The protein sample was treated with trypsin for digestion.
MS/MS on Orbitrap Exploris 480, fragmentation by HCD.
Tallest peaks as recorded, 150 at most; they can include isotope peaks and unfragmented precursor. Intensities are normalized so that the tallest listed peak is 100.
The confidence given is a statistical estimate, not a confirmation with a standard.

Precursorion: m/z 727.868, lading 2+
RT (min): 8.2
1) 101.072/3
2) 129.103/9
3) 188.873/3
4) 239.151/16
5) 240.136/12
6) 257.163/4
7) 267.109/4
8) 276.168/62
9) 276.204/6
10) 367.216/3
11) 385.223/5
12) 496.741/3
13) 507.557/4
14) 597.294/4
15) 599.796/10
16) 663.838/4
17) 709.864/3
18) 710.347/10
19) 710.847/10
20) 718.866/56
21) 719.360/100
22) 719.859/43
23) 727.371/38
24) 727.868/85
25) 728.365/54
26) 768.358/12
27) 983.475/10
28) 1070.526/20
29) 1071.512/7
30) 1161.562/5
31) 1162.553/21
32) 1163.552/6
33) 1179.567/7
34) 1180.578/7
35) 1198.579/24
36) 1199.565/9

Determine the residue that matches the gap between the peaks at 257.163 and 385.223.
That is a gap of 128.060, so it matches glutamine (Q) (residue mass 128.059).

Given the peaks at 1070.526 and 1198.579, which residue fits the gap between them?
Delta = 128.053; match: glutamine (Q) (residue mass 128.059).

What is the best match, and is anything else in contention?
QKQSSKTEFDTR
P(correct): 0.99
Alternative assignments: none

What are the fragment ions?
y2+: 276.168
y6+: 768.358
y8+: 983.475
y9+: 1070.526
y10+: 1198.579
y10++: 599.796
y11++: 663.838
b2+: 257.163
b3+: 385.223
b10+: 1179.567
y10-H2O+: 1180.578
b2-H2O+: 239.151
b2-NH3+: 240.136
b3-H2O+: 367.216
b10-H2O+: 1161.562
b10-NH3+: 1162.553
a1+: 101.072
prec-H2O++: 718.866
prec-NH3++: 719.360
prec++: 727.868
prec-NH3++ isotope: 719.859
prec++ isotope: 728.365
b10-NH3+ isotope: 1163.552